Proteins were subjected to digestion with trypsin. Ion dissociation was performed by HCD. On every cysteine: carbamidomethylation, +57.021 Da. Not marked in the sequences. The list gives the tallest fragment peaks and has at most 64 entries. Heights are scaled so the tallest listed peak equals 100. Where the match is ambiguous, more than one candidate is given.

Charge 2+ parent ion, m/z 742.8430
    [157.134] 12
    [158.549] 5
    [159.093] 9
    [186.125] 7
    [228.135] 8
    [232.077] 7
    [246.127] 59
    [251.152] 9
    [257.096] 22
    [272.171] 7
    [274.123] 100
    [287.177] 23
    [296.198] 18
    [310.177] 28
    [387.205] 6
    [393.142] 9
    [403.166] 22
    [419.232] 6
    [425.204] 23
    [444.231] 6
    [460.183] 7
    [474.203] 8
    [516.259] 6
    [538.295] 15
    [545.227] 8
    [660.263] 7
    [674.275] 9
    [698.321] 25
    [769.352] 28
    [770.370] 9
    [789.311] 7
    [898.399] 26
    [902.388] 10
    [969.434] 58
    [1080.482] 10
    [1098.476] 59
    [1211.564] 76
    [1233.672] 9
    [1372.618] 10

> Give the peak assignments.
{"310.177": "y2", "425.204": "y3", "538.295": "y4", "698.321": "y5", "769.352": "y6", "898.399": "y7", "969.434": "y8", "1098.476": "y9", "1211.564": "y10", "274.123": "b2", "387.205": "b3", "1080.482": "y9-H2O", "246.127": "a2", "232.077": "internal-AC", "403.166": "internal-CLE", "474.203": "internal-CLEA"}

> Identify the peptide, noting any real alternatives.
* ICLEAEACIDYK, 0.99

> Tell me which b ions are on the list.
b2 and b3.

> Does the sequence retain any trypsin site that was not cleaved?
It has none.